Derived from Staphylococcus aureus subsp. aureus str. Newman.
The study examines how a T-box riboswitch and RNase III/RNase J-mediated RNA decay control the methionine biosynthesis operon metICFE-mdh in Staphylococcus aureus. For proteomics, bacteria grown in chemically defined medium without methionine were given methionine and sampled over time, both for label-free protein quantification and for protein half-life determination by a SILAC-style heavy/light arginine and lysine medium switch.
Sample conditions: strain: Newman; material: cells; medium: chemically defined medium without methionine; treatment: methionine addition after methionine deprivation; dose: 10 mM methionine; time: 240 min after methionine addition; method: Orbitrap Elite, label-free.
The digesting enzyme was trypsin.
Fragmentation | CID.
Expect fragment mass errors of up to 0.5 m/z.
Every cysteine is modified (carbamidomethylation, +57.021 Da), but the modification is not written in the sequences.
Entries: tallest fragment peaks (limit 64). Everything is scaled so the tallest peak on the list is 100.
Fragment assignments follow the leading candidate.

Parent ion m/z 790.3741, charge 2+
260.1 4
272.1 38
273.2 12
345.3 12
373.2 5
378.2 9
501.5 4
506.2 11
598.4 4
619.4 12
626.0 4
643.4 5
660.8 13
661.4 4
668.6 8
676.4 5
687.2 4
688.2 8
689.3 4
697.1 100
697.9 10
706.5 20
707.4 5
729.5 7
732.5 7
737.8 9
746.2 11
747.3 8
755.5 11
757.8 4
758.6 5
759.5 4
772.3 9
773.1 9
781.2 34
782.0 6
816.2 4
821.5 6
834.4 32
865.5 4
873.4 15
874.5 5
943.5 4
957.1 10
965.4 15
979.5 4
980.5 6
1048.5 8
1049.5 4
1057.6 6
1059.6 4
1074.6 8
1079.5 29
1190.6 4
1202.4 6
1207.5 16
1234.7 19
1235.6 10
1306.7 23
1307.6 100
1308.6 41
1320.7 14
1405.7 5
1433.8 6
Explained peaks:
781.2 → p-H2O^2+
834.4 → y7
1079.5 → y9
1207.5 → y10
965.4 → y8
1320.7 → y11
660.8 → y11^2+
619.4 → y5
345.3 → a3
746.2 → b6
506.2 → y4
378.2 → y3
1074.6 → b9
1202.4 → b10
1057.6 → b9-NH3
1433.8 → b12
373.2 → b3
1405.7 → a12
598.4 → b5-NH3
943.5 → b8-H2O
260.1 → b2
1190.6 → y10-NH3
Peptide: CVLQNMSQLQCAK [strong]
Modified residues: only the fixed ones; Elemental formula: C63H110N20O21S3; Monoisotopic mass: 1578.7317 Da; Precursor mass error: +1.3 ppm; Share of listed intensity explained: 31%; Bond coverage: 9 of 12; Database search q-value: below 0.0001; Source protein: Putative long chain fatty acid-CoA ligase VraA (NWMN_0123, A0A0H3K687); Position in protein: 283-295; Order not fixed by the main ion series: C1-V2, S7-Q8, C11-A12